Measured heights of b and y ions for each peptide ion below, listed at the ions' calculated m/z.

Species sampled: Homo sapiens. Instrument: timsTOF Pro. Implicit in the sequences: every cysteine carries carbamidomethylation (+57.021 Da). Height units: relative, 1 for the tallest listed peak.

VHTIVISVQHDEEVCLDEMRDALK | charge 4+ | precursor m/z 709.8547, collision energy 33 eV
[237.1346, 1.000] b2
[260.1969, 0.369] y2
[331.2340, 0.383] y3
[338.1823, 0.396] b3
[431.7262, 0.594] y7++
[451.2664, 0.277] b4
[489.2397, 0.475] y8++
[550.3348, 0.258] b5
[602.3621, 0.373] y5
[625.7970, 0.396] y10++
[663.4188, 0.277] b6
[675.3312, 0.613] y11++
[733.4025, 0.452] y6
[744.3781, 0.415] b13++
[750.4509, 0.088] b7
[849.5193, 0.539] b8
[861.8873, 0.548] y14++
[862.4451, 0.424] y7
[930.4167, 0.484] y15++
[977.4720, 0.171] y8
[977.5778, 0.253] b9
[994.4460, 0.369] y16++
[1087.4962, 0.807] y18++
[1090.5562, 0.355] y9
[1144.0383, 0.355] y19++
[1193.5725, 0.221] y20++
[1250.5868, 0.147] y10
[1349.6552, 0.230] y11

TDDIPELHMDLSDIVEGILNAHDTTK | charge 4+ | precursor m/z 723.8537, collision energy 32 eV
[332.1089, 0.714] b3
[445.1929, 0.428] b4
[535.2855, 0.579] y10++
[599.8068, 1.000] y11++
[741.8245, 0.744] b13++
[786.3741, 0.211] y7
[899.4581, 0.444] y8
[997.4748, 0.391] b18++

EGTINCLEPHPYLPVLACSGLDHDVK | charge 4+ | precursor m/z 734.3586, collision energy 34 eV
[515.7347, 1.000] y9++
[551.2533, 0.605] y10++
[607.7953, 0.611] y11++
[613.2940, 0.593] y5
[657.3295, 0.545] y12++
[706.3192, 0.551] b12++
[762.8612, 0.922] b13++
[783.3995, 0.785] y7
[870.4316, 0.228] y8
[1030.4623, 0.551] y9
[1214.5834, 0.126] y11

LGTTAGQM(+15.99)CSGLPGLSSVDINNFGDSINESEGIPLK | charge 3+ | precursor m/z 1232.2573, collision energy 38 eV
[357.2496, 0.582] y3
[527.3552, 1.000] y5
[776.3607, 0.391] b8
[810.3992, 0.891] y15++
[867.4207, 0.700] y16++
[1186.6313, 0.509] y11
[1193.5289, 0.336] b12
[1251.6216, 0.609] y24++

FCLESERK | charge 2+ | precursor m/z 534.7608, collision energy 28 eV
[303.2139, 1.000] y2
[308.1064, 0.991] b2
[519.2885, 0.546] y4
[550.2330, 0.685] b4
[648.3311, 1.000] y5
[761.4152, 0.815] y6
[921.4459, 0.231] y7
[922.4088, 0.463] b7

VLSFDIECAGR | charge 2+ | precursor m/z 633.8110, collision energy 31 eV
[213.1598, 0.836] b2
[232.1404, 0.606] y2
[300.1918, 0.385] b3
[303.1775, 0.606] y3
[463.2082, 0.721] y4
[562.2871, 0.762] b5
[592.2508, 0.369] y5
[675.3712, 0.574] b6
[705.3348, 0.967] y6
[804.4138, 0.582] b7
[820.3618, 0.877] y7
[967.4302, 0.361] y8
[1054.4623, 1.000] y9
[1167.5463, 0.328] y10

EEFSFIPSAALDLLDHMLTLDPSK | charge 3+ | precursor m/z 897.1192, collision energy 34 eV
[259.0925, 0.920] b2
[493.1929, 0.805] b4
[640.2613, 0.646] b5
[969.0060, 1.000] y18++
[1015.5006, 0.496] b18++
[1041.5398, 0.487] y9
[1142.5983, 0.646] y21++

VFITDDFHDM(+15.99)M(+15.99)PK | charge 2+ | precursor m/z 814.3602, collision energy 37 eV
[244.1656, 1.000] y2
[247.1441, 0.322] b2
[360.2282, 0.585] b3
[461.2758, 0.720] b4
[538.2364, 0.678] y4
[576.3028, 0.788] b5
[653.2633, 0.813] y5
[691.3297, 0.102] b6
[790.3222, 0.322] y6
[838.3981, 0.636] b7
[937.3906, 0.483] y7
[1052.4176, 0.161] y8
[1090.4840, 0.424] b9
[1167.4446, 0.390] y9
[1268.4922, 0.407] y10
[1381.5763, 0.331] y11